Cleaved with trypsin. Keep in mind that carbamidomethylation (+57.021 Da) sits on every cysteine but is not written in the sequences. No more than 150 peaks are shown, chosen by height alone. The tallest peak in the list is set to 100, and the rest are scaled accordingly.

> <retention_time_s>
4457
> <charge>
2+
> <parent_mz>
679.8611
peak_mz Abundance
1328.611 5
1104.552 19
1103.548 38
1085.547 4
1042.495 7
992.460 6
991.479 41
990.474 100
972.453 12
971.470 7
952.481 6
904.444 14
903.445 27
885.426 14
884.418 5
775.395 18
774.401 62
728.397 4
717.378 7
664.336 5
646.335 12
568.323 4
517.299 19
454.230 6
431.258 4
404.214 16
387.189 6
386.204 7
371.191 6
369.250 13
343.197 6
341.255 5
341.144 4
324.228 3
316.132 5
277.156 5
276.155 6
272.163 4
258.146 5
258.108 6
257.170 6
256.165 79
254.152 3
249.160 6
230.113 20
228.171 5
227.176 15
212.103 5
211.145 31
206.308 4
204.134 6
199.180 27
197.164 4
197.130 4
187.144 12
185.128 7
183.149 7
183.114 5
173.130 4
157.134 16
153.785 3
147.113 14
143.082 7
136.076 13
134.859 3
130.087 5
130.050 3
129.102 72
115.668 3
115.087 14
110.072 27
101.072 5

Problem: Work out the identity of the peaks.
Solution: 990.474 (y9) | 256.165 (b3) | 129.102 (y1-H2O) | 774.401 (y7) | 991.479 (y9 isotope) | 199.180 (internal IL-CO) | 903.445 (y8) | 230.113 (internal QE-CO) | 517.299 (y4) | 157.134 (internal AI-CO) | 404.214 (y3) | 227.176 (internal IL) | 904.444 (y8 isotope) | 885.426 (y8-H2O) | 115.087 (a2) | 147.113 (y1) | 369.250 (b4) | 646.335 (y5) | 185.128 (internal AI) | 386.204 (y3-H2O) | 717.378 (y6) | 143.082 (b2) | 387.189 (y3-NH3) | 371.191 (internal EIQ) | 276.155 (y2) | 257.170 (b3 isotope) | 258.108 (internal QE) | 130.087 (y1-NH3) | 101.072 (imm Q) | 228.171 (a3) | 258.146 (y2-H2O) | 341.255 (a4) | 1085.547 (y10-H2O)

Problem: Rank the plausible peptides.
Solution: AAILSEGAEIQEK 99%

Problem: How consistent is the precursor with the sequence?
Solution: The deviation from the calculated m/z of 679.8617 is -0.9 ppm.